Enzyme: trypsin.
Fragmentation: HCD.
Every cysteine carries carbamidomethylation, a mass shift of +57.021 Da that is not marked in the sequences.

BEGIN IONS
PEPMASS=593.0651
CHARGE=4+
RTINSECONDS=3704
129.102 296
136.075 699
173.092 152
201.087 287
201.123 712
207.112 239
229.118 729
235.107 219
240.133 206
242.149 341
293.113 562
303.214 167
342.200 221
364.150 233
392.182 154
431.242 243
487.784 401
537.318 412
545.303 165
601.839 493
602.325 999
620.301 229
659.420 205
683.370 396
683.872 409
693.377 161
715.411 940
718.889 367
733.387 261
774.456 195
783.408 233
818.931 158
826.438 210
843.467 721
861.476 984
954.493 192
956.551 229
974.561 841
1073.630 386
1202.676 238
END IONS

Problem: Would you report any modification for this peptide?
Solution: None.

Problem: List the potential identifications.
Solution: EKFSQLAEAYEVLSDEVKRK [confident]

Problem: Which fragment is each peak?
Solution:
129.102: y1-H2O
136.075: imm. Y
173.092: internal AE-CO
201.087: internal AE
201.123: internal LS
207.112: internal FS-CO
229.118: internal EV
235.107: internal FS
240.133: b2-H2O
242.149: internal QL
293.113: internal YE
303.214: y2
342.200: internal EVL
364.150: internal EAY
392.182: internal YEV
431.242: y7^2+
487.784: y8^2+
537.318: y9^2+
601.839: y10^2+
620.301: b5
659.420: y5
683.370: y11^2+
683.872: y11^2+ iso1
718.889: y12^2+
733.387: b6
783.408: y13^2+
818.931: y14^2+
843.467: y7-H2O
861.476: y7
956.551: y8-H2O
974.561: y8
1073.630: y9
1202.676: y10

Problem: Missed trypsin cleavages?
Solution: Number missed: 3, directly after K2, K18 and R19.

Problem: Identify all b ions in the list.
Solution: b5 and b6.

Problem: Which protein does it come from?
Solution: DnaJ homolog subfamily A member 3, mitochondrial (DNAJA3, Q96EY1), residues 133 to 152.

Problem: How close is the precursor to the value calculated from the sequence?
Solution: The theoretical m/z is 593.0641, which gives an error of +1.6 ppm.